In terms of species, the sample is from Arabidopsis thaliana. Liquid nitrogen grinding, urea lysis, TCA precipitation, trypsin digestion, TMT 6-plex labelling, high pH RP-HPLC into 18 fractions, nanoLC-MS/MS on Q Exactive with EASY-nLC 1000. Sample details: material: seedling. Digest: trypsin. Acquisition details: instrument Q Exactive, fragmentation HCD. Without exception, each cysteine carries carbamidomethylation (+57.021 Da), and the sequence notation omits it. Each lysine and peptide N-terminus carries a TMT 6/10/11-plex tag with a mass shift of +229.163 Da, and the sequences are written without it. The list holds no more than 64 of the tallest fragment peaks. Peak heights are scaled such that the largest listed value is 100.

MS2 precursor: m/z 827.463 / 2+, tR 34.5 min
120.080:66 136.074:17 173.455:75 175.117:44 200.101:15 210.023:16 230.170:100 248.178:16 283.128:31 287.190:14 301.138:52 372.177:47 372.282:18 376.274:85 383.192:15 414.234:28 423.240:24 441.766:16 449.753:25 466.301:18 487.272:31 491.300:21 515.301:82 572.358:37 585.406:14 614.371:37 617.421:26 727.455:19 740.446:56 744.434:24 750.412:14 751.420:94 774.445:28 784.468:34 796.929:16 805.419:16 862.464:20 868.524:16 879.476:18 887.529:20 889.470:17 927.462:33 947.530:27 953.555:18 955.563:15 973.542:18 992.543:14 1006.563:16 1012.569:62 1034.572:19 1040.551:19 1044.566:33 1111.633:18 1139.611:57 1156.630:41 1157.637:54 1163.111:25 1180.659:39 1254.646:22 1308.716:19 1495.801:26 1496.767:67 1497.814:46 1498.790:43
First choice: GIDVLGYSLNAFR (prob. 99%)
Modifications: only the fixed ones | Share of listed intensity explained: 29% | Bond coverage: 9 of 12 | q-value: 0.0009 | Measured neutral mass: 1652.911 Da
Peak assignments:
ion	m/z
y1	175.117
y8	927.462
y9	1040.551
y10	1139.611
y11	1254.646
b1	287.190
b3	515.301
b4	614.371
b5	727.455
b6	784.468
b7	947.530
b8	1034.572
a2	372.282
imm. F	120.080
imm. Y	136.074
cleaved tag	230.170